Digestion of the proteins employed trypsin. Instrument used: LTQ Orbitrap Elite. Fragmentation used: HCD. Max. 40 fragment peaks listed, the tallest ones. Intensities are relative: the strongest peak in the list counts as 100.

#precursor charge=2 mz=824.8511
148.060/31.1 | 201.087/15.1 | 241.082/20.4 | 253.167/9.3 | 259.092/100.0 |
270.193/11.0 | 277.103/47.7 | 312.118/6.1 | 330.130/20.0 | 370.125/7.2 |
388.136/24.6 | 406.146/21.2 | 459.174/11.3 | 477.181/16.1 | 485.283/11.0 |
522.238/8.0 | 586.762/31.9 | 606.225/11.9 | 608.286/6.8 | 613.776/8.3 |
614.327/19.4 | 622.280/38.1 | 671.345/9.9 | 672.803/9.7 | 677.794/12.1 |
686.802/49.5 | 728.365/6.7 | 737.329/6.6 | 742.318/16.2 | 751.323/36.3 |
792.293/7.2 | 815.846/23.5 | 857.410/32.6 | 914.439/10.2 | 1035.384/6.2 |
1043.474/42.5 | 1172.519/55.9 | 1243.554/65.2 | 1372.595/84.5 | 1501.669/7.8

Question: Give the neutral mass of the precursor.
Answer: 1647.688 Da, i.e. (m/z − 1.00728) × 2.

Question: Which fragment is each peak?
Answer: 259.09 y2-H2O, 1372.60 b13, 1243.55 b12, 1172.52 b11, 686.80 b13 2+, 277.10 y2, 1043.47 b10, 622.28 b12 2+, 751.32 b14 2+, 857.41 b8, 586.76 b11 2+, 148.06 y1, 388.14 y3-H2O, 815.85 parent-H2O 2+, 406.15 y3, 330.13 internal EEA, 614.33 b5, 742.32 b14-H2O 2+, 477.18 y4, 201.09 internal EA, 677.79 b13-H2O 2+, 606.23 y5, 459.17 y4-H2O, 485.28 b4, 270.19 b2, 914.44 b9, 671.35 b6, 253.17 b2-NH3, 522.24 b10 2+, 792.29 y7, 728.37 b7, 312.12 internal EEA-H2O

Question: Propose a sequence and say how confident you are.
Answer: LRSQEGGEGEEAEEE (confidence 0.99)

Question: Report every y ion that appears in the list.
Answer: y1, y2, y3, y4, y5 and y7.